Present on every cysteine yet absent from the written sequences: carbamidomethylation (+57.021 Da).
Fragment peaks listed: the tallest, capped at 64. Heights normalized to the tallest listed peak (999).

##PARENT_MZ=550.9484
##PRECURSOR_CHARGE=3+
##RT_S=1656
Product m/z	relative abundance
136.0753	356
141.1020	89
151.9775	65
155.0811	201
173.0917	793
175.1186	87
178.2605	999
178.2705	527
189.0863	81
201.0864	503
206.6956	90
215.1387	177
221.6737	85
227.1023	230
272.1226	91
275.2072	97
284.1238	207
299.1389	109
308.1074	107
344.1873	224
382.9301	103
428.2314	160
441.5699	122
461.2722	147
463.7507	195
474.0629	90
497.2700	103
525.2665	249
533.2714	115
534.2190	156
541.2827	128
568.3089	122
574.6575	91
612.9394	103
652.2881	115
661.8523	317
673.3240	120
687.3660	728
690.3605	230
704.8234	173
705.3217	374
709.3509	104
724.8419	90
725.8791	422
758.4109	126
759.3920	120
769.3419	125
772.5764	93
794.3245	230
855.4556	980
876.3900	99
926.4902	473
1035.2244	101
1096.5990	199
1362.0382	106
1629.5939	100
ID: AEAGPEGIAPAPEGEKK [0.99]
Chemical formula: C71H115N19O26
Monoisotopic mass: 1649.8261 Da
Mass error: -1.6 ppm
Matched intensity: 50%
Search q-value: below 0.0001
Source protein: Hypoxia up-regulated protein 1 (HYOU1, A0A096N338)
Order not shown by the fragments: A1-E2, P5-E6, G7-I8, P10-A11, P12-E13, G14-E15
Assignments: 155.0811 = internal-GP; 173.0917 = a2; 201.0864 = b2; 227.1023 = internal-PE; 272.1226 = b3; 275.2072 = y2; 284.1238 = internal-GPE; 344.1873 = y6 2+; 428.2314 = y8 2+; 461.2722 = y4; 463.7507 = y9 2+; 661.8523 = y13 2+; 687.3660 = y6; 690.3605 = y14 2+; 725.8791 = y15 2+; 855.4556 = y8; 926.4902 = y9; 1096.5990 = y11

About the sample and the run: Putamen and entorhinal cortex patches lysed in RIPA; 5 µg protein short SDS-PAGE, in-gel trypsin digestion, peptide extraction; label-free LC-MS/MS on Orbitrap Fusion Lumos. The sample: organism: Papio (baboon). Proteolysis: trypsin. Mass spectrometer Orbitrap Fusion Lumos, fragmentation HCD.